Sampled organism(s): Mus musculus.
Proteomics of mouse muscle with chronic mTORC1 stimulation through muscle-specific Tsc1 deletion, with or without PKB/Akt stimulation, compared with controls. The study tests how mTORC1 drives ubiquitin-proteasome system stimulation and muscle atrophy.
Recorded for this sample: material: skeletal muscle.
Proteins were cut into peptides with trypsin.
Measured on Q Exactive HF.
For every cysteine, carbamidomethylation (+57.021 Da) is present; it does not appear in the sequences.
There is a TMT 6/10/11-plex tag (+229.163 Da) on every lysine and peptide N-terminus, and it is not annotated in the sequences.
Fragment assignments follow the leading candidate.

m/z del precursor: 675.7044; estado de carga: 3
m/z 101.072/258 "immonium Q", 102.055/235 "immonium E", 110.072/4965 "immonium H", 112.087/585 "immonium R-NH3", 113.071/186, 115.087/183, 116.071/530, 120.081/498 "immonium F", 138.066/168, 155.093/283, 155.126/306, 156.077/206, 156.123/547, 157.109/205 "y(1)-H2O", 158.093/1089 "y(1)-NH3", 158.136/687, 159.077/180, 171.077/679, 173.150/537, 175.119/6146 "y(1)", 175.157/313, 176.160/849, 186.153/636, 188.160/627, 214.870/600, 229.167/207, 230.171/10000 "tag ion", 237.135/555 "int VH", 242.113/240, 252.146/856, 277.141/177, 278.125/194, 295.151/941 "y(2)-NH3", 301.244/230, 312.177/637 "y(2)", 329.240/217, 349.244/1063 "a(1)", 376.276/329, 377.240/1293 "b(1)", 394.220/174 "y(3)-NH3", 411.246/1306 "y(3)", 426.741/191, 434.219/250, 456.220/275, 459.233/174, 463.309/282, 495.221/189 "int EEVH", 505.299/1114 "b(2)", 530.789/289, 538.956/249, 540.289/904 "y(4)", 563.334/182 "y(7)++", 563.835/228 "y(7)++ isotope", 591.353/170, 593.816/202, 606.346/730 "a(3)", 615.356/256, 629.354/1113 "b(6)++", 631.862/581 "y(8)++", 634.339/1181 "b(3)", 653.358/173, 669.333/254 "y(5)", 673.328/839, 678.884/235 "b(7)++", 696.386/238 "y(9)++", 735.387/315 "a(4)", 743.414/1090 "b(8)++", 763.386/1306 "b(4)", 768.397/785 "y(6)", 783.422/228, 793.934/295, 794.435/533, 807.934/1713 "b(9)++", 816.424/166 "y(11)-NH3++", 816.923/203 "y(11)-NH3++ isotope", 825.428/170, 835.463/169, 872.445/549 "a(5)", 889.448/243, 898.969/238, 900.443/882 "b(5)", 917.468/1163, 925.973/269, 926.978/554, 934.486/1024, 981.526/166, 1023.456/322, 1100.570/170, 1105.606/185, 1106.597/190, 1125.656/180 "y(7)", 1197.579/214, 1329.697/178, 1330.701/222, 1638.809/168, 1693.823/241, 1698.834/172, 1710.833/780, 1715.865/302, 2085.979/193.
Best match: FQEEHKVEEVHR
Reliability: very strong
Could also be: none in contention
Elemental formula: C84[13C]8H143N23[15N]2O26
Monoisotopic mass: 2024.0845 Da
Cleavages seen: 11 of 11
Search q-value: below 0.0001
Protein match: Titin (Ttn, A2ASS6)
Protein's organism: Mus musculus
Residues the ladder does not order: none